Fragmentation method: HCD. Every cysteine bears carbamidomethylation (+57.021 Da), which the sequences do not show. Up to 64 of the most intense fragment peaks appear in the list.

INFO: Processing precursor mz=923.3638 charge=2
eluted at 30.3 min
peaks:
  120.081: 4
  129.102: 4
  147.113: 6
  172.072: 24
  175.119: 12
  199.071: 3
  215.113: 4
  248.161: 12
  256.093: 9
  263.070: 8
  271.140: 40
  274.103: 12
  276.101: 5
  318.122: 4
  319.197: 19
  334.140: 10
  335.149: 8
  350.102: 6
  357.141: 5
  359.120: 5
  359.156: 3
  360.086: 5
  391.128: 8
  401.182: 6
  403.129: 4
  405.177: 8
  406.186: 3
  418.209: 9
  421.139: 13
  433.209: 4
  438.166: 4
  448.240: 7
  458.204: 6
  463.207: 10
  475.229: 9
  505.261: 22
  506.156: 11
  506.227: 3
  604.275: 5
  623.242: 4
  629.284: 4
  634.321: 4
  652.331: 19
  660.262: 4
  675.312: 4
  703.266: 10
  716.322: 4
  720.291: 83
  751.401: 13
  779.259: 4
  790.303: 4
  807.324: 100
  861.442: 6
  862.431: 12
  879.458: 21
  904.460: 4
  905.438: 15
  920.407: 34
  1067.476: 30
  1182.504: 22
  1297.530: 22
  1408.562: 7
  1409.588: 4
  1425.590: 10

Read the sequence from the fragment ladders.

Precursor m/z 923.3638, charge 2+, neutral mass 1844.713 Da.

y series read C-terminus first; origin at water plus a proton (19.018):
y1 175.119: +156.101 = R
y2 335.149: +160.030 = C(+57.02)
y3 406.186: +71.037 = A
y4 463.207: +57.021 = G
y5 623.242: +160.035 = C(+57.02)
y6 720.291: +97.049 = P
y7 807.324: +87.033 = S
y8 920.407: +113.083 = L/I
y9 1067.476: +147.069 = F
y10 1182.504: +115.028 = D
y11 1297.530: +115.026 = D
y12 1425.590: +128.060 = Q
Between the last y ion and the whole peptide (MH+): 420.13 = a gap, not read here

Series: b; read from: N-terminus; start: a proton (1.007):
b ion 274.103: +273.096 = a mass that would fit C(+57.02) + L/I, or S + W
b ion 421.139: +147.036 = M(+15.99)
b ion 779.259: +358.120 = a gap, not read here

Putting the steps together: {273.096}M[+15.9949]QDDFLSPCGACR. This is not a full sequence. Any L could be I.

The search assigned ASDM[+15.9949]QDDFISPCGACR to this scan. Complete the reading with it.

ASD accounts for the 273.096 gap (calc. 273.096).
Whole peptide: calculated 1844.713 Da, measured 1844.713.

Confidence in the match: near certain, 99%
Annotation:
imm. F 120.081
y1 175.119
b3-H2O 256.093
int DM[+15.9949] 263.070
b3 274.103
int M[+15.9949]Q 276.101
y2-NH3 318.122
y2 335.149
int SDM[+15.9949] 350.102
b4-CH4SO 357.141
int QDD 359.120
int DM[+15.9949]Q 391.128
b4-H2O 403.129
y3 406.186
b4 421.139
int ISPC 458.204
y4 463.207
int DM[+15.9949]QD 506.156
y5 623.242
y6-NH3 703.266
y6 720.291
b7 779.259
y7-NH3 790.303
y7 807.324
y8 920.407
y9 1067.476
y10 1182.504
y11 1297.530
y12-NH3 1408.562
y12 1425.590